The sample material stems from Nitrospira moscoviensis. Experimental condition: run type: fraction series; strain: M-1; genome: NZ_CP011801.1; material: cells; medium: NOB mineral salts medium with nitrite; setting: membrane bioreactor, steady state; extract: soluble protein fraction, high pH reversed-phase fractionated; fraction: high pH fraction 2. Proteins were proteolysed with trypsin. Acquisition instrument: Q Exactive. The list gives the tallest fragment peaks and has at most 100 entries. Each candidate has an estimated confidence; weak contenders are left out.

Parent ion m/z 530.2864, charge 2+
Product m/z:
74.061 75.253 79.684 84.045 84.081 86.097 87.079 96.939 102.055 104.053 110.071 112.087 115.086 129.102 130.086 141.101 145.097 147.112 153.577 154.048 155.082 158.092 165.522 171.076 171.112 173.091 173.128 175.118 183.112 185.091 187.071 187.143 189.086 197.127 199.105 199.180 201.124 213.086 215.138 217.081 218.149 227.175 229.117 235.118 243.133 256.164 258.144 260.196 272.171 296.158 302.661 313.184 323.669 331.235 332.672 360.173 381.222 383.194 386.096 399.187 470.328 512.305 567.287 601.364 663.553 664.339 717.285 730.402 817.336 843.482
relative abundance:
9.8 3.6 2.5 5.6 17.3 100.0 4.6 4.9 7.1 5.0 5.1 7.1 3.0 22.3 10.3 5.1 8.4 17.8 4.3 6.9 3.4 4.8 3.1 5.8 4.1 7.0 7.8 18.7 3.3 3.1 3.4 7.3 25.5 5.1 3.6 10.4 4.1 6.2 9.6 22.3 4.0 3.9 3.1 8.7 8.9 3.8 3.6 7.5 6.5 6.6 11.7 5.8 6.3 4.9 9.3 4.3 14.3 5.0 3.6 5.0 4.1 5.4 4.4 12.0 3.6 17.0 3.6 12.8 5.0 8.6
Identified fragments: 147.112 (y1), 218.149 (y2), 331.235 (y3), 601.364 (y6), 730.402 (y7), 843.482 (y8), 217.081 (b2), 129.102 (y1-18), 130.086 (y1-17), 201.124 (y2-17), 189.086 (a2), 313.184 (AQL internal), 84.045 (imm. E-18), 84.081 (imm. K-17), 86.097 (imm. L/I), 102.055 (imm. E)
Call: SEIEAAQLAK (0.99)
Molecular formula: C45H78N12O17 | Theoretical neutral mass: 1058.5608 Da | Mass error: -2.4 ppm | Intensity explained: 46% | Cleavages seen: 6 of 9 | Protein match: DUF4142 domain-containing protein (NITMOv2_2817, A0A0K2GE46) | Organism: Nitrospira moscoviensis